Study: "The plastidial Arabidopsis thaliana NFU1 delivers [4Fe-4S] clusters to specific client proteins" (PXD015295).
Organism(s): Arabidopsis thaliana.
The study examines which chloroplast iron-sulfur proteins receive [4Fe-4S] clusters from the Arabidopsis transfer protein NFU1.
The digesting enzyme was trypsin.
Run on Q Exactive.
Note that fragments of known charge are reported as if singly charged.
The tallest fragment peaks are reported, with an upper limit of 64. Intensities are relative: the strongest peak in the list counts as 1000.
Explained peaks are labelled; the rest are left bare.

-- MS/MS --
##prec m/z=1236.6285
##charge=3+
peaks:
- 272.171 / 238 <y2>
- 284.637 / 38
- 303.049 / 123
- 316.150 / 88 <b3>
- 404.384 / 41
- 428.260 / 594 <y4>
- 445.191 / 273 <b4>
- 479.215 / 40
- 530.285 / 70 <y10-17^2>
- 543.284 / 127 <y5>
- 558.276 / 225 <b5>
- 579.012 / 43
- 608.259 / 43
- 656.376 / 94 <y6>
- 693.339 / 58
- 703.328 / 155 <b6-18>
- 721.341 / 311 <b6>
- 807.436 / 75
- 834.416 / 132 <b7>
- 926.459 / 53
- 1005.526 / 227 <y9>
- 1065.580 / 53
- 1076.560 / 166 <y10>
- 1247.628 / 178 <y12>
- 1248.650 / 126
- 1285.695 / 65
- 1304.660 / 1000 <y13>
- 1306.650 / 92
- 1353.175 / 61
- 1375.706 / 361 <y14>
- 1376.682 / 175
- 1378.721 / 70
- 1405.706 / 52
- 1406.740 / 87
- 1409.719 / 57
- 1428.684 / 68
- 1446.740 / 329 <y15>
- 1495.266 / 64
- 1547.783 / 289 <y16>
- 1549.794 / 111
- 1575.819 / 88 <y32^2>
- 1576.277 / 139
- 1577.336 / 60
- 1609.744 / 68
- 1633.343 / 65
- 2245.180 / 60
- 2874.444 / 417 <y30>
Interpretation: SDIELYLGNAGTAM[+15.9949]RPLTAAVTAAGGNASYVLDGVPR [90%]
PTMs: oxidation on M14
Chemical formula: C160H259N45O54S
Monoisotopic mass: 3706.8625 Da
Bonds covered: 16 of 36
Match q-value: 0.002